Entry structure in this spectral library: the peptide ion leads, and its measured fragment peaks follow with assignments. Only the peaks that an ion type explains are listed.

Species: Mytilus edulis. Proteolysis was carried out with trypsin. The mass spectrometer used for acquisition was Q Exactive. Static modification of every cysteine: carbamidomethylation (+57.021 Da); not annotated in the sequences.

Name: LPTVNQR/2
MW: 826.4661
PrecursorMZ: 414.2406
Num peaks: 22
70.066 100 Imm-P
72.081 5 Imm-V
74.060 6 Imm-T
84.045 4 Imm-Q-17
86.097 84 Imm-L/I
129.112 1 Imm-R
171.112 9 internal PT-28
175.119 7 y1
181.097 5 internal PT-18
183.149 13 a2
199.107 11 internal PT
211.143 6 b2
286.151 3 y2-17
303.176 1 y2
349.186 1 y6-17^2
357.698 42 y6^2
400.192 4 y3-17
417.220 15 y3
516.288 28 y4
599.320 2 y5-18
617.335 59 y5
714.388 19 y6
ID confidence: 99%

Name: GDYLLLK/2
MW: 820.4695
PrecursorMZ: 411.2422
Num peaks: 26
84.081 22 Imm-K-17
86.097 43 Imm-L/I
88.039 7 Imm-D
101.107 2 Imm-K
129.102 23 y1-18
130.086 23 y1-17
136.075 100 Imm-Y
145.060 21 a2
147.113 43 y1
173.055 16 b2
199.180 14 internal LL-28
227.175 17 internal LL
242.185 5 y2-18
249.159 18 internal YL-28
251.102 15 internal DY-28
260.196 34 y2
277.154 27 internal YL
279.097 3 internal DY
318.109 2 b3-18
325.216 2 y5^2
336.118 8 b3
373.280 25 y3
390.238 14 internal YLL
392.181 2 internal DYL
486.364 29 y4
649.428 15 y5
ID confidence: 99%

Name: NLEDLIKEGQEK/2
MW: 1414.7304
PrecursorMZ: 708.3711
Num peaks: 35
101.071 7 Imm-Q
102.055 14 Imm-E
129.102 36 y1-18
130.086 14 y1-17
147.112 15 y1
199.180 37 internal LI-28
200.139 100 a2
201.122 18 internal DL-28
215.139 6 internal LE-28
227.174 14 internal LI
228.133 42 b2
229.117 8 internal DL
243.133 8 internal LE
245.076 8 internal ED
258.143 11 y2-18
276.154 8 y2
340.148 4 b3-17
357.177 13 b3
358.161 14 internal LED
455.174 8 b4-17
461.235 28 y4
472.201 15 b4
572.264 14 y5-18
585.284 9 b5
585.799 9 y10-18^2
590.277 27 y5
594.805 13 y10^2
651.354 7 y11^2
699.853 8 prec-17^2
718.370 40 y6
831.456 28 y7
944.539 13 y8
1059.562 33 y9
1170.583 10 y10-18
1188.608 39 y10
ID confidence: 99%

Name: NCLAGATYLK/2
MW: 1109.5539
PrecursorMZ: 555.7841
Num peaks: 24
84.081 54 Imm-K-17
86.097 88 Imm-L/I
87.055 33 a1
129.102 58 y1-18
130.086 24 y1-17
133.042 19 Imm-C(cam)
136.075 68 Imm-Y
147.112 35 y1
212.102 10 internal GAT-18
230.112 9 internal GAT
247.087 15 a2
258.053 21 b2-17
260.196 29 y2
265.117 10 internal TY
275.080 82 b2
301.149 5 internal AGAT
388.162 27 b3
393.178 8 internal GATY
423.260 24 y3
524.307 16 y4
595.341 10 y5
652.362 47 y6
723.400 100 y7
836.487 57 y8
ID confidence: 99%

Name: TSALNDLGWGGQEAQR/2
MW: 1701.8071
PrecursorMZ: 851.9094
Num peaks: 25
159.091 5 Imm-W
161.092 4 a2
171.075 26 b2-18
175.118 23 y1
200.138 22 internal LN-28
201.123 8 internal DL-28
228.133 20 internal LN
229.117 4 internal DL
242.112 33 b3-18
260.123 20 b3
299.170 5 internal ALN
343.158 16 internal LND
357.187 5 y3-17
374.213 5 y3
414.195 5 internal ALND
503.256 6 y4
585.254 6 b6-17
671.308 7 y6-17
688.334 19 y6
745.355 70 y7
931.428 47 y8
988.454 100 y9
1101.540 44 y10
1216.563 37 y11
1330.612 43 y12
ID confidence: 99%